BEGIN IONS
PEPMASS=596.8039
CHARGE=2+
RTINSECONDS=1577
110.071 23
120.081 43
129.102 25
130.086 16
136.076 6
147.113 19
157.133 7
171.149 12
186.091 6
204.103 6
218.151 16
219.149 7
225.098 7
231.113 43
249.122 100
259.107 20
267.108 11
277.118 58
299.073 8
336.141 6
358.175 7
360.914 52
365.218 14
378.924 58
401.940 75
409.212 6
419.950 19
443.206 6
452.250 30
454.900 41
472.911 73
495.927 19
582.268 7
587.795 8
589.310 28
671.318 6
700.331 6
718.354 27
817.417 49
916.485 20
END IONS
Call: EFVVEHSFAK (99%)
Modifications: none; Molecular formula: C56H81N13O16; Calculated monoisotopic mass: 1191.5924 Da; Mass error: +0.7 ppm; Explained intensity: 54%; Backbone bonds with an ion: 8 of 9; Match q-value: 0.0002; Organism: Pyrococcus furiosus; Neutral mass: 1191.593 Da; Stretches of unproven order: E1-F2
Assigned peaks: 147.113 (y1), 218.151 (y2), 365.218 (y3), 452.250 (y4), 589.310 (y5), 718.354 (y6), 817.417 (y7), 409.212 (y7++), 916.485 (y8), 277.118 (b2), 129.102 (y1-H2O), 130.086 (y1-NH3), 700.331 (y6-H2O), 259.107 (b2-H2O), 358.175 (b3-H2O), 249.122 (a2), 587.795 (p-H2O++), 225.098 (HS internal), 267.108 (EH internal), 443.206 (HSFA internal), 110.071 (Imm-H), 120.081 (Imm-F)

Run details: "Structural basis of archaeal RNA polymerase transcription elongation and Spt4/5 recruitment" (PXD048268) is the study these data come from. The sample was prepared from Pyrococcus furiosus. Recorded for this sample: strain: HisOnly; material: His-tag affinity eluate from cell lysate; genotype: plasmid expressing 6xHis-tag only; treatment: pulldown bait: His-tag only (control); time: 12 hours growth; medium: half-strength SME with yeast extract, peptone, pyruvate; setting: 95 °C, anaerobic. Proteins were proteolysed with trypsin. Acquisition instrument: Q Exactive HF.